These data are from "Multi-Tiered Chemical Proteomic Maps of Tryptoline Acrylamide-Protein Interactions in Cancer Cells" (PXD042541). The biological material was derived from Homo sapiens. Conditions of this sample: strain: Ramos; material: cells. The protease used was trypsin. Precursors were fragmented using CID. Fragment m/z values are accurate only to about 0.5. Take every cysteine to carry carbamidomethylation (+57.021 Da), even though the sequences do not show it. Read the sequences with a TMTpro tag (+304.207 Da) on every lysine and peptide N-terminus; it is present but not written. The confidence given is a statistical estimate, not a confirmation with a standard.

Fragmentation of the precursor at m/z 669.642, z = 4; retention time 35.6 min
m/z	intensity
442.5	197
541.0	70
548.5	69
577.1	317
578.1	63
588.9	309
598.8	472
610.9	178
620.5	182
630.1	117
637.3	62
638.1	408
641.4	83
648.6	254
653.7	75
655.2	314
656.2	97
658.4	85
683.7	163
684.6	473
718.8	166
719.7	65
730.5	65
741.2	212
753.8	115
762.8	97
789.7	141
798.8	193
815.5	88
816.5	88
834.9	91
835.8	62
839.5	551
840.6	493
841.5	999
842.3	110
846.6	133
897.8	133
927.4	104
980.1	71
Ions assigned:
442.5: y2++ +KK
577.1: y5++ +PGD
620.5: y6++ +S
684.6: y8++ +GA
741.2: y9++ +I
798.8: y10++ +D
630.1: y13+++ +GPH
653.7: y14+++ +A
548.5: b3 +GVS
789.7: b6 +AVA
846.6: b7 +G
541.0: b9++ +PH
598.8: b10++ +D
655.2: b11++ +I
683.7: b12++ +G
762.8: b14++ +AS
839.5: b16++ +PG
753.8: b14-H2O++
Best candidate: GVSAVAGPHDIGASPGDKK, probability 0.99
Modifications: only the fixed ones; Intensity explained: 49%; Backbone bonds with an ion: 12 of 18; Source protein: DIS3-like exonuclease 2 (DIS3L2, Q8IYB7); Order not fixed by the main ion series: G1-S3, A4-V5, P8-H9, P15-G16